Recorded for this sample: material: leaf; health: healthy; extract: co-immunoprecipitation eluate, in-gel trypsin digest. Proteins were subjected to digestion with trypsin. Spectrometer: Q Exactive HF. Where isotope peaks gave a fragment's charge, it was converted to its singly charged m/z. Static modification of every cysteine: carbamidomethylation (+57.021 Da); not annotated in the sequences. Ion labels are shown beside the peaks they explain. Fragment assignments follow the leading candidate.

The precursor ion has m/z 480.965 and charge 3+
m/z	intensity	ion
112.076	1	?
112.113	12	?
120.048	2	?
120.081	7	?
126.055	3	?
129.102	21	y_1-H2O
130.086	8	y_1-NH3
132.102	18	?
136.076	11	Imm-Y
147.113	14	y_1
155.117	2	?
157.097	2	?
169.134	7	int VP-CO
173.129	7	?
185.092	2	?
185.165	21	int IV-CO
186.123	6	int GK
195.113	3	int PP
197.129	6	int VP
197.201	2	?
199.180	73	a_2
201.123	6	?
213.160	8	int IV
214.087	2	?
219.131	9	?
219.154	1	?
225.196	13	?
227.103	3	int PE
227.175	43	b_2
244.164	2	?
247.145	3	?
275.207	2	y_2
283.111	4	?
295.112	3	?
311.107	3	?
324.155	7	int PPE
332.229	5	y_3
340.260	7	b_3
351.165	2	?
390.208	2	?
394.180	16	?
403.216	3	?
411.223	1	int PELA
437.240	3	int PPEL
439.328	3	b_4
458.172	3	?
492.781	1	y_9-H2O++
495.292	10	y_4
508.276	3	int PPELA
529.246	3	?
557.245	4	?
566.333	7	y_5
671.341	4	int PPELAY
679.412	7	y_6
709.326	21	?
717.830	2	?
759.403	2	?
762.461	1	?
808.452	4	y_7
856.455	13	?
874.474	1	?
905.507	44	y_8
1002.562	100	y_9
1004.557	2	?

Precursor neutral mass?
A neutral mass of 1439.873 Da follows from (m/z − 1.00728) × 3.

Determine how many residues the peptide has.
Length: 13 residues.

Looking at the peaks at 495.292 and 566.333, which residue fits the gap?
Observed 71.041, residue mass 71.037, matched to alanine (A).

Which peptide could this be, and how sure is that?
LLIVPPELAYGKK
Probability: 99%

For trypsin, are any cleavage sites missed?
Yes: after K12 (1 in all).

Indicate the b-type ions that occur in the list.
b2, b3 and b4.

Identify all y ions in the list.
y1, y2, y3, y4, y5, y6, y7, y8 and y9.

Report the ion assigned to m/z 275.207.
The ion at m/z 275.207 is y_2, corresponding to the last 2 residues (KK), charge 1+.